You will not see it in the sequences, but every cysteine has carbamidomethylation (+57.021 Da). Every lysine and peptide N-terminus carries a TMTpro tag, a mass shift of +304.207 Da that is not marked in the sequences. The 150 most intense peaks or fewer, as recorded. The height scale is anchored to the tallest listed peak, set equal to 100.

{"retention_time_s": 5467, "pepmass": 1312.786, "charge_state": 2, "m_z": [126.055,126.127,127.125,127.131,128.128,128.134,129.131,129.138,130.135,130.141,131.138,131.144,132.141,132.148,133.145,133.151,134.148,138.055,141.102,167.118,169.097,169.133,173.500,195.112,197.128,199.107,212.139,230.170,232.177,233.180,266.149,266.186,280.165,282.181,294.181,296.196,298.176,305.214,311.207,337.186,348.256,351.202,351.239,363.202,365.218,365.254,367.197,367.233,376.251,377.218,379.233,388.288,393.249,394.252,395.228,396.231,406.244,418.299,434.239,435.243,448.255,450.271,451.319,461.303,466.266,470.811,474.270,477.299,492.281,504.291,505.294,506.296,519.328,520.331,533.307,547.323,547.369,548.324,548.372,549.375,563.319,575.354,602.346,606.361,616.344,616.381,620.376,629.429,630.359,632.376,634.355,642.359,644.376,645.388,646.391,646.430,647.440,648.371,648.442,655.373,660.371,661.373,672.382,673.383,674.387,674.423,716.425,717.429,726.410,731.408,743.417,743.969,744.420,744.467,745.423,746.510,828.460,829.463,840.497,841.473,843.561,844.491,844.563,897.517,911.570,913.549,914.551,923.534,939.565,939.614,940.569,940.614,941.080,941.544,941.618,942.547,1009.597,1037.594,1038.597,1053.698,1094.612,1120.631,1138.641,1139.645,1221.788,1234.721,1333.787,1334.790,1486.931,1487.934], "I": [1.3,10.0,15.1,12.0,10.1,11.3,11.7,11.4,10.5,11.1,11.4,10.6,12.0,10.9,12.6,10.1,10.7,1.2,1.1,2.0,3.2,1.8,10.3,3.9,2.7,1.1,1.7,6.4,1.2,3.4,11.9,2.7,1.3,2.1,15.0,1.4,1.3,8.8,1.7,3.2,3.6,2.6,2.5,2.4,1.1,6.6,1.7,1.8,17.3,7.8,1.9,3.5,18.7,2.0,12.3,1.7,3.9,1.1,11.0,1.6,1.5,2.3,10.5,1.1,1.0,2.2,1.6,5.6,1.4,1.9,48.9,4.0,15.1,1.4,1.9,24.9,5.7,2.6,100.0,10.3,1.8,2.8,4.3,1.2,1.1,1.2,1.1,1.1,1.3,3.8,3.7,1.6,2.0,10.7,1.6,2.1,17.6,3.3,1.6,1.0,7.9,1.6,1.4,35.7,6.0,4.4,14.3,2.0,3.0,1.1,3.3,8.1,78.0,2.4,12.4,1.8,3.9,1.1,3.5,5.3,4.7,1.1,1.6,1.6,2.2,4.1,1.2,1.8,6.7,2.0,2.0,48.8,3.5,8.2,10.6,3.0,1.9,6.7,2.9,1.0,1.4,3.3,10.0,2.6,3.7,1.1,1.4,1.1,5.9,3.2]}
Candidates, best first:
1. AEPAAPPVTPPAPALPPVVPK 99%
Molecular formula: C112[13C]14H204N24[15N]4O31 | Calculated monoisotopic mass: 2623.5598 Da | Intensity explained: 83% | Bonds covered: 16 of 20
Peak annotations:
451.319	y1 +K
548.372	y2 +P
647.440	y3 +V
746.510	y4 +V
843.561	y5 +P
940.614	y6 +P
1053.698	y7 +L
1221.788	y9 +PA
1486.931	y12 +PPA
743.969	y12²⁺
941.080	y16²⁺
376.251	b1 +A
505.294	b2 +E
602.346	b3 +P
673.383	b4 +A
744.420	b5 +A
841.473	b6 +P
1037.594	b8 +PV
1138.641	b9 +T
629.429	y3-H2O
655.373	b4-H2O
726.410	b5-H2O
1120.631	b9-H2O
348.256	a1
477.299	a2
645.388	a4
716.425	a5
1009.597	a8
141.102	PA-CO internal
167.118	PP-CO internal
169.097	PA internal
169.133	PV-CO internal
195.112	PP internal
197.128	PV internal
199.107	TP internal
266.149	APP internal
280.165	PVT-H2O internal
282.181	PAL internal
294.181	PPV internal
296.196	PVV internal
298.176	PVT internal
337.186	PAAP internal
363.202	PPAP internal
365.218	APPV internal
367.197	TPPA internal
379.233	PALP internal
393.249	PPVV internal
395.228	PPVT internal
434.239	PAAPP internal
450.271	PAPAL internal
492.281	PPVTP internal
533.307	PAAPPV internal
547.323	PPAPAL internal
563.319	PVTPPA internal
575.354	PALPPV internal
305.214	intact tag
126.127	tag reporter
127.125	tag reporter
127.131	tag reporter
128.128	tag reporter
128.134	tag reporter
129.131	tag reporter
129.138	tag reporter
130.135	tag reporter
130.141	tag reporter
131.138	tag reporter
131.144	tag reporter
132.141	tag reporter
132.148	tag reporter
133.145	tag reporter
133.151	tag reporter
134.148	tag reporter
394.252	PPVV internal 13C
396.231	PPVT internal 13C
435.243	PAAPP internal 13C
506.296	b2 13C
548.324	PPAPAL internal 13C
549.375	y2 13C
646.391	a4 13C
648.442	y3 13C
674.387	b4 13C
717.429	a5 13C
744.467	y12²⁺ 13C
745.423	b5 13C
844.563	y5 13C
941.618	y6 13C
1038.597	b8 13C
1139.645	b9 13C
1487.934	y12 13C

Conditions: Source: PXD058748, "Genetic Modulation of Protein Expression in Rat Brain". The sample was prepared from Rattus norvegicus. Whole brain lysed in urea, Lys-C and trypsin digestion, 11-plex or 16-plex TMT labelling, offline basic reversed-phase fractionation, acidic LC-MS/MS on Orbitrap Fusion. Conditions of this sample: material: whole brain. Peptides were produced with trypsin as the protease. Acquired on Orbitrap Fusion with HCD.